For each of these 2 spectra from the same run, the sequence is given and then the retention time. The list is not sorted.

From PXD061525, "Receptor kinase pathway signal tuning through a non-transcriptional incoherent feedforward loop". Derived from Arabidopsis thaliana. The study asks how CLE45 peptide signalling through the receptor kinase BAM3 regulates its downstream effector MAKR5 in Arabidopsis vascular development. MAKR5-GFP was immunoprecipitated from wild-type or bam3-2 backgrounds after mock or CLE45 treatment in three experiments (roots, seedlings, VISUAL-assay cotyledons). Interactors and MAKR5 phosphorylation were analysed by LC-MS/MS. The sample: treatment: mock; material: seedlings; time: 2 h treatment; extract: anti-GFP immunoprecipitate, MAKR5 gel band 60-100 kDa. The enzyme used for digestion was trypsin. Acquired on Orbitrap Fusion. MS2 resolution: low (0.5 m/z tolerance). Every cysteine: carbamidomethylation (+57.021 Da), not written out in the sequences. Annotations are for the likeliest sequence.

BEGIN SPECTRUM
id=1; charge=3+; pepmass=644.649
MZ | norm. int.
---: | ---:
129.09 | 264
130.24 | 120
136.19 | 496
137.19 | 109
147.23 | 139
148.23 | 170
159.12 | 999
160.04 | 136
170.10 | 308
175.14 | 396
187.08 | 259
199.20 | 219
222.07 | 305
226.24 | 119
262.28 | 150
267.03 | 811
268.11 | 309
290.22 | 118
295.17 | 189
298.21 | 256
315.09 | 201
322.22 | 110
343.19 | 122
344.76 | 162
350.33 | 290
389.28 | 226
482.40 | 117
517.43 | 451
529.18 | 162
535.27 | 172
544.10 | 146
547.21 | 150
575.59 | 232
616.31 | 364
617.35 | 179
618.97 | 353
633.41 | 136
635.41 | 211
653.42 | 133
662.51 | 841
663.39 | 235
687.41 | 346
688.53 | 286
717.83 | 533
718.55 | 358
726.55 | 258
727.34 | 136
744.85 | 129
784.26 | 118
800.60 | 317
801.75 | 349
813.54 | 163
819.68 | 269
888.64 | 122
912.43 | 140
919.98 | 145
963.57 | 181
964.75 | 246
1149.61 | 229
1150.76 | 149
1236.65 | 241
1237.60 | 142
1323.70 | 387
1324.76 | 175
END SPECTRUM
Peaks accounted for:
imm(W)	159.12
y12++	662.51
a2	267.03
imm(Y)	136.19
y4	517.43
y1	175.14
y12	1323.70
y5	616.31
y11++	618.97
y6	687.41
y7	800.60
y14++	819.68
y13++	726.55
y11	1236.65
y10++	575.59
y10	1149.61
y3	389.28
b2	295.17
y8	963.57
y5 M+1	617.35
y12 M+1	1324.76
b2++	148.23
y10 M+1	1150.76
y11 M+1	1237.60
y12-H2O++	653.42
y2	290.22
y8++	482.40
Putative peptide: MYWQSSGEYLAVKVDR
Confidence: very strong
Alternative assignments: none
Elution time: 36.1 minutes

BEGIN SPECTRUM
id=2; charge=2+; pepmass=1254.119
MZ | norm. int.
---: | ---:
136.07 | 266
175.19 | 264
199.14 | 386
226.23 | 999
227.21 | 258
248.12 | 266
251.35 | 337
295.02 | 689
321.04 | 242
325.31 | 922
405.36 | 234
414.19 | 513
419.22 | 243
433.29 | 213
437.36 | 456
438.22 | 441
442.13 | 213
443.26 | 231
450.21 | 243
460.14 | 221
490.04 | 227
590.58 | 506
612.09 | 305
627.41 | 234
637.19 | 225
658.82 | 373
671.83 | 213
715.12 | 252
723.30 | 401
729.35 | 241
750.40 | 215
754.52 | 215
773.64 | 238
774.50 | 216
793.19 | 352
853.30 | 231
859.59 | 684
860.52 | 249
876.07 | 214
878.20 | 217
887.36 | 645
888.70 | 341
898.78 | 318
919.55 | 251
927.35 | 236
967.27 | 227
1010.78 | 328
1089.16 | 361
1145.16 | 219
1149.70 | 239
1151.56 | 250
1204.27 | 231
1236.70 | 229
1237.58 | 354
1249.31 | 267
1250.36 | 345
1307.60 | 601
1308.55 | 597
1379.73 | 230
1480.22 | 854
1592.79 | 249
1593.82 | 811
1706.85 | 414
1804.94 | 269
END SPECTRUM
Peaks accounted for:
b3-H2O	226.23
y6	887.36
y10	1307.60
y10 M+1	1308.55
y18++	1089.16
y15	1804.94
imm(Y)	136.07
y1	175.19
y13	1592.79
a5	450.21
y8	1149.70
y14++	853.30
y9	1236.70
y16++	967.27
y4	637.19
b5-H2O	460.14
Putative peptide: AATSFPQVILTAASFDSYEWFR
Confidence: very strong
Alternative assignments: none
Elution time: 50.0 minutes